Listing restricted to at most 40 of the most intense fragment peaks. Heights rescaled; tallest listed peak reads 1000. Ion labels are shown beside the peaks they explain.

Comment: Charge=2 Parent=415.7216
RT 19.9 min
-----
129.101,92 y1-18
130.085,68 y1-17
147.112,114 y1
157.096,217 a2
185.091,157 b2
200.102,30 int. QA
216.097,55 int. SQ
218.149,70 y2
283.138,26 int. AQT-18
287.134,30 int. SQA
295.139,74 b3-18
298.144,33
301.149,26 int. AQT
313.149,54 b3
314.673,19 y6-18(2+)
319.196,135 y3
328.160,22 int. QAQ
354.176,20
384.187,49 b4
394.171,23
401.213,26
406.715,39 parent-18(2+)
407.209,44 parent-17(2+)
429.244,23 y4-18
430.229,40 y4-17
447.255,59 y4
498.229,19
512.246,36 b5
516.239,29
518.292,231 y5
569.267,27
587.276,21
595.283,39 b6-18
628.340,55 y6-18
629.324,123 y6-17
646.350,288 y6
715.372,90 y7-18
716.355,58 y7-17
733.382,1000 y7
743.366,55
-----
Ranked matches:
* PSQAQTAK (0.99)
Precursor mass error: -0.9 ppm; Cleavages seen: 7 of 7; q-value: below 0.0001; Observed mass: 829.429 Da; Peptide ends: one end was not made by the enzyme; Stretches of unproven order: none

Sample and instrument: Species in the dataset: Yarrowia lipolytica and Rhodotorula toruloides. The sample: strain: IFO0880; material: cells; method: label-free data-dependent acquisition, Orbitrap Fusion Lumos. Digestion was done with trypsin. The fragments were produced by HCD.